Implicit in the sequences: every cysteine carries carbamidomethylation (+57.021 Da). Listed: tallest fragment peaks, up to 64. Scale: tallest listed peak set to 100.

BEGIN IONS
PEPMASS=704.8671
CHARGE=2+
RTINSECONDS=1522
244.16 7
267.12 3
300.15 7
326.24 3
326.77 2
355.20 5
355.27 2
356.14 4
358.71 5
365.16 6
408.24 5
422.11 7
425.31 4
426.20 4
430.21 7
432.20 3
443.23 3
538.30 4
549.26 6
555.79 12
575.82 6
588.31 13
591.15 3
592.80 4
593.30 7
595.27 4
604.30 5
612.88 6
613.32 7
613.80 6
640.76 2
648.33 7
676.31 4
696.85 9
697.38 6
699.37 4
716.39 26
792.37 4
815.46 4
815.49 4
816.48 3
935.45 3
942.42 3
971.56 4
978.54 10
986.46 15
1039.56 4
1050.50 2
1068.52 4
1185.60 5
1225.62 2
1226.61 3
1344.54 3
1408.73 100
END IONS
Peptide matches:
- LADMYVKNEVAR 99%
Calculated mass: 1407.7180 Da
Cleavages seen: 7 of 11
Protein: Acyl-CoA dehydrogenase, short-chain specific (CCNA_02564, A0A0H3CA38)
Protein's organism: Caulobacter vibrioides
Precursor neutral mass: 1407.720 Da
Ion assignments:
- 300.15: b3
- 358.71: y6^2+
- 408.24: y7^2+
- 588.31: y5
- 604.30: y10-NH3^2+
- 648.33: y11^2+
- 699.37: y6-NH3
- 716.39: y6
- 815.46: y7
- 935.45: b8
- 978.54: y8
- 1408.73: precursor

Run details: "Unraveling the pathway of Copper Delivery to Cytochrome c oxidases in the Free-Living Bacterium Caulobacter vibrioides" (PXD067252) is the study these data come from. Sample source (organism): Caulobacter vibrioides NA1000. Experimental condition: strain: NA1000; material: whole cells. Digested with trypsin. Data were collected on timsTOF Pro.